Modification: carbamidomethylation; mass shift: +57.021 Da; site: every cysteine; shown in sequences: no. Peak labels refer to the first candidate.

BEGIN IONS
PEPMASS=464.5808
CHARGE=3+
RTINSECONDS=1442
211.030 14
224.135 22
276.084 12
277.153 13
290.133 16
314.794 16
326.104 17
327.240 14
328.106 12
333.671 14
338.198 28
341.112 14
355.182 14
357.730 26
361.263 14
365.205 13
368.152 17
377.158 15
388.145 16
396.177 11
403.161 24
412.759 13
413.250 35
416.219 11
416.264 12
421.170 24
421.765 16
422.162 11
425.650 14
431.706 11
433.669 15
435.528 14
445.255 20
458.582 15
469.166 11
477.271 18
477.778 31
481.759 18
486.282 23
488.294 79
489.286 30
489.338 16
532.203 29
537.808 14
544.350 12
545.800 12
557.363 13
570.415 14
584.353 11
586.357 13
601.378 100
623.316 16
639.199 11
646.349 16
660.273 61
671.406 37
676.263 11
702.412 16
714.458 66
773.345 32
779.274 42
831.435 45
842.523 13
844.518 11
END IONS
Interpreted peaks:
* 488.294 = y4
* 601.378 = y5
* 714.458 = y6
* 357.730 = y6²⁺
* 842.523 = y7
* 421.765 = y7²⁺
* 486.282 = y8²⁺
* 421.170 = b3
* 584.353 = y5-NH3
* 413.250 = y7-NH3²⁺
* 477.271 = y8-H2O²⁺
* 477.778 = y8-NH3²⁺
* 403.161 = b3-H2O
* 532.203 = b4-H2O
* 660.273 = b5-H2O
* 773.345 = b6-H2O
* 458.582 = prec-H2O³⁺
Interpretation: QEYEQLIAKNR
ID confidence: very high, 99%
Chemical formula: C60H98N18O20
Bonds covered: 5 of 10
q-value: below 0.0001
From protein: Keratin, type I cytoskeletal 9 (KRT9, P35527)

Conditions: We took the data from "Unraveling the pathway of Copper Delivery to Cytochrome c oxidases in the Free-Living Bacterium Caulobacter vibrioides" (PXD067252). Taxon: Caulobacter vibrioides NA1000. Recorded for this sample: strain: NA1000; material: whole cells. Proteins were digested with trypsin. Instrument = timsTOF Pro.